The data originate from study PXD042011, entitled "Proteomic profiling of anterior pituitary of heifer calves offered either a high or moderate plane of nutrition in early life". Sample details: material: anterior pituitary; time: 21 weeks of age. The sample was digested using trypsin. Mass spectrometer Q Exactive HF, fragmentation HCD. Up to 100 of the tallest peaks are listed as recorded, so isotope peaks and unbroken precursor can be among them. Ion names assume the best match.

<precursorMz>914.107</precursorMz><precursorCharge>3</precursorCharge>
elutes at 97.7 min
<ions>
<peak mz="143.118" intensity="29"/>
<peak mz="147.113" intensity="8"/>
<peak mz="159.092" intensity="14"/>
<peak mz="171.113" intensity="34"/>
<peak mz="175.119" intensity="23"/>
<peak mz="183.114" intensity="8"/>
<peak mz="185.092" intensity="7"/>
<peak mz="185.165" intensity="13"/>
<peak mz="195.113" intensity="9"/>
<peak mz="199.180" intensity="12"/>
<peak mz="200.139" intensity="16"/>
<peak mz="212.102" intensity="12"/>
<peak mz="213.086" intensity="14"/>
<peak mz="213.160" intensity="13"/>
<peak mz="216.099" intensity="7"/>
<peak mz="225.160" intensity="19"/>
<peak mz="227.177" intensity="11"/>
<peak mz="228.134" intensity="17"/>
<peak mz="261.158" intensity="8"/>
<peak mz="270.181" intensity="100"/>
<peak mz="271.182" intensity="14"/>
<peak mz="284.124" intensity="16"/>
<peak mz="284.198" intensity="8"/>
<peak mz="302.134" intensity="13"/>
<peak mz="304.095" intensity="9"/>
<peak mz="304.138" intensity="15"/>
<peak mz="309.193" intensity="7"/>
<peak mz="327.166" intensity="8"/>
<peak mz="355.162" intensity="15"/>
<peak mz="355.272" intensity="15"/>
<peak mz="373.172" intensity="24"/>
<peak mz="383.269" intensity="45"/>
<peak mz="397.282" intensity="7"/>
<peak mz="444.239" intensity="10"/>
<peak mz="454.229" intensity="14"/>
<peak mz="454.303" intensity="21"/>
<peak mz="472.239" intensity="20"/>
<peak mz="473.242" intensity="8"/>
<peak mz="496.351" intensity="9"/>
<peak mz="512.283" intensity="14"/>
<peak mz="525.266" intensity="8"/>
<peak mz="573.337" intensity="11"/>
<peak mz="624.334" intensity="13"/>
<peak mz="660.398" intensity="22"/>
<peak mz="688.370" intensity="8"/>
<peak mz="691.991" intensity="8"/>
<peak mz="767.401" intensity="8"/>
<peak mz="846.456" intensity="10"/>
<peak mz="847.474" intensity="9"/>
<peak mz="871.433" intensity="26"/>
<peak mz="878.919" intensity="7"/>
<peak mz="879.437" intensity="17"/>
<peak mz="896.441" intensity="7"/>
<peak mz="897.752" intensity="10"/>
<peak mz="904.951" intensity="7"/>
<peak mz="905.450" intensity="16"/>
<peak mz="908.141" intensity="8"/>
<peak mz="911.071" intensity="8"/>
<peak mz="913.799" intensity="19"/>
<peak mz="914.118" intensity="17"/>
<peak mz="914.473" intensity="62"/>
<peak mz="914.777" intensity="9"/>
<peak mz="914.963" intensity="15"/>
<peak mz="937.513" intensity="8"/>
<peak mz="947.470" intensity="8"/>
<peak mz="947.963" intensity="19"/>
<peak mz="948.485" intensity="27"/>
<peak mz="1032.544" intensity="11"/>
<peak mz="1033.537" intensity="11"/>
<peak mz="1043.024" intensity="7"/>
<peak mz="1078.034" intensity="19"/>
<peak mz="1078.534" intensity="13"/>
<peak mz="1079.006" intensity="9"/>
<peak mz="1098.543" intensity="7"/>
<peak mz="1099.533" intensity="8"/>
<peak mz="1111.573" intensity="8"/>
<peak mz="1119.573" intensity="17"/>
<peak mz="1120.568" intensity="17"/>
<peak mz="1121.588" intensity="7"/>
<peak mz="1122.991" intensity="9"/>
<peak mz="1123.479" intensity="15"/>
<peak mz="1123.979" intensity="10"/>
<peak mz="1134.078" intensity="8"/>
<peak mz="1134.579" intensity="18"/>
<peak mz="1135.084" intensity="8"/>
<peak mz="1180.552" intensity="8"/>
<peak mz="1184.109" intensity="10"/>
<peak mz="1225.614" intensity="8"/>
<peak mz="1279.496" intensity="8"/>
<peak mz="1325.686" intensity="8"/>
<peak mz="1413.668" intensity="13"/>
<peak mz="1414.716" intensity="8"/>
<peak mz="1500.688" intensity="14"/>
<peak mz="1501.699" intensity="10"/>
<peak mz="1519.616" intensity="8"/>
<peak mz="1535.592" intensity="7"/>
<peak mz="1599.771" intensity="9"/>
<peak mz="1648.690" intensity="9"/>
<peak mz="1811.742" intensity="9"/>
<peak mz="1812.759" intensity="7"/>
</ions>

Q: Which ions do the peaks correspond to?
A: y1 +K at 147.113, y4 +EHV at 512.283, y7 +PFD at 871.433, y8 +C[Glutathione] at 1279.496, y11 +LQQ at 1648.690, y12 +Y at 1811.742, y16++ at 1122.991, b2 +GL at 171.113, b3 +V at 270.181, b4 +L at 383.269, b5 +I at 496.351, a2 at 143.118, a4 at 355.272, int(VLIA) at 397.282, b3 isotope at 271.182, y12 isotope at 1812.759

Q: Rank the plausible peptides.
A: GLVLIAFSQYLQQC[Glutathione]PFDEHVK
Confidence: 0.90

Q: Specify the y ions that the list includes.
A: y1, y4, y7, y8, y11, y12 and y16.

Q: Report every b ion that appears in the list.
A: b2, b3, b4 and b5.

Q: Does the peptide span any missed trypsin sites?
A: No missed cleavages.

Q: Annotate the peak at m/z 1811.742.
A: m/z 1811.742 = y12; the last 12 residues (YLQQCPFDEHVK), charge 1+.